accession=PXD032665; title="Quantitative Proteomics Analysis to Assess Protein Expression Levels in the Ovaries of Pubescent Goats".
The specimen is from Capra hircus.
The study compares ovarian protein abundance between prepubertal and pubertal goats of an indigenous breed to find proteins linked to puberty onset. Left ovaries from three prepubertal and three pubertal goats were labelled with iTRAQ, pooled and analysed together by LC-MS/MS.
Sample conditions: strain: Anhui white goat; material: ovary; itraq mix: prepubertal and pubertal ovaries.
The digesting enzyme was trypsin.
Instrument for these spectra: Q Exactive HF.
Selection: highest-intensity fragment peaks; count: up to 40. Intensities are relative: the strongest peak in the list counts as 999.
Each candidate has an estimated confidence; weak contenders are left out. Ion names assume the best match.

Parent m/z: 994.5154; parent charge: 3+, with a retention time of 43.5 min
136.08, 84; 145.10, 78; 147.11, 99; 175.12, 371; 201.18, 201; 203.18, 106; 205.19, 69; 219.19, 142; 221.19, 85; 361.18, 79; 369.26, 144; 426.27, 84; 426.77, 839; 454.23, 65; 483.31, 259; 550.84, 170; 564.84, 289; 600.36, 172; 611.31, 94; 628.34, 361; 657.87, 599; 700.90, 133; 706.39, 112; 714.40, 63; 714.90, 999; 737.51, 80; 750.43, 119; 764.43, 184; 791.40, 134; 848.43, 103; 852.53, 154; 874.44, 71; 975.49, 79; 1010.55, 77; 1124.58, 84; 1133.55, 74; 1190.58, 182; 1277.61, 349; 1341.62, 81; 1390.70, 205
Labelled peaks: {"136.08": "imm. Y", "175.12": "y1", "361.18": "y3", "369.26": "b1++", "426.77": "b2++", "454.23": "int(PGIAD)", "483.31": "b3++", "564.84": "b4++", "600.36": "b5++", "611.31": "y6-NH3", "628.34": "y6", "657.87": "b6++", "706.39": "b7-NH3++", "714.90": "b7++", "737.51": "b1", "764.43": "b8++", "791.40": "y7", "852.53": "b2", "874.44": "y8-CH4SO", "975.49": "y9-CH4SO", "1133.55": "y11-CH4SO", "1190.58": "y12-CH4SO", "1277.61": "y13-CH4SO", "1341.62": "y13", "1390.70": "y14-CH4SO"}
Putative peptide: (+304.21)-K(+304.21)DLYAN(+0.98)NVLSGGTTM(+15.99)YPGIADR
P(correct): 95%
Not ruled out: (+304.21)-K(+304.21)DLYANN(+0.98)VLSGGTTM(+15.99)YPGIADR, probability 5%
The peaks do not settle the modification site.
PTMs: an iTRAQ 8-plex tag on the N-terminus, an iTRAQ 8-plex tag on K1, deamidation on N6 and oxidation on M15; Elemental formula: C116[13C]14H209N33[15N]2O42S; Precursor mass error: -6.1 ppm; Matched intensity: 79%; Cleavages seen: 13 of 21; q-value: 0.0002; Stretches of unproven order: S10-M15, P17-I19, A20-D21